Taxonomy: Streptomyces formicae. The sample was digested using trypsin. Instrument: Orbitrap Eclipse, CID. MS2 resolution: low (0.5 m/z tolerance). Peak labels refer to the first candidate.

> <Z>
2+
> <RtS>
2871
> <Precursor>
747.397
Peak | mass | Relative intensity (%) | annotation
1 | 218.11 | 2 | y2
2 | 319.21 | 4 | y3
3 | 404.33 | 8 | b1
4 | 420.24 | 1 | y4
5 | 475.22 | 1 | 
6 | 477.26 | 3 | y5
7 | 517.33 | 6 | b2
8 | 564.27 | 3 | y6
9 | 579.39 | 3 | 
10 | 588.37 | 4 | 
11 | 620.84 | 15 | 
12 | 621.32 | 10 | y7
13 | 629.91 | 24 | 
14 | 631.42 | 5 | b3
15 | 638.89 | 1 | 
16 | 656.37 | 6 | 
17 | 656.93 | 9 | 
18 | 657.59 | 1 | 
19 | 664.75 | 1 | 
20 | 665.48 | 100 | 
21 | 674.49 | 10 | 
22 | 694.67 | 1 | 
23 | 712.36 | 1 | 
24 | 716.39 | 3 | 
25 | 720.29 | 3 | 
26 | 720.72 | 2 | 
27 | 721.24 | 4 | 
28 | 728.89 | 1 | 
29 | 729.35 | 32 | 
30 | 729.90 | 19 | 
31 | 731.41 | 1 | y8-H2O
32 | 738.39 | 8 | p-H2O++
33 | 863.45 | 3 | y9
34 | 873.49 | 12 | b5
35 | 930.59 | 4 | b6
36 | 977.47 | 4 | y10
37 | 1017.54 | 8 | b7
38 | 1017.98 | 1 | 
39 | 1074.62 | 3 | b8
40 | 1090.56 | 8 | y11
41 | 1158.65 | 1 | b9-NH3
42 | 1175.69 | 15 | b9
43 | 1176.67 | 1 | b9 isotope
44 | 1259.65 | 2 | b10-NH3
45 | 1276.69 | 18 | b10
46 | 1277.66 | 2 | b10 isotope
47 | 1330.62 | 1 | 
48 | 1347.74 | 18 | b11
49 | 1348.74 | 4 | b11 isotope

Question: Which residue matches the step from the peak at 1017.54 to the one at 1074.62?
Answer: A residue mass of 57.02, that of glycine (G), matches the observed gap of 57.08.

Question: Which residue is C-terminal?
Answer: The residue is glutamine (Q).

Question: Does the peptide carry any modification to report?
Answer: Reportable modification: yes; a TMTpro tag on the N-terminus.

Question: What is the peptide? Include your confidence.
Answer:
1. [TMTpro]-VLNNQGSGTTAQ | 99%

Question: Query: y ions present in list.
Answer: y2, y3, y4, y5, y6, y7, y9, y10 and y11.

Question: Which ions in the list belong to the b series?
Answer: b1, b2, b3, b5, b6, b7, b8, b9, b10 and b11.

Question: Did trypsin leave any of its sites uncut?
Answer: It has none.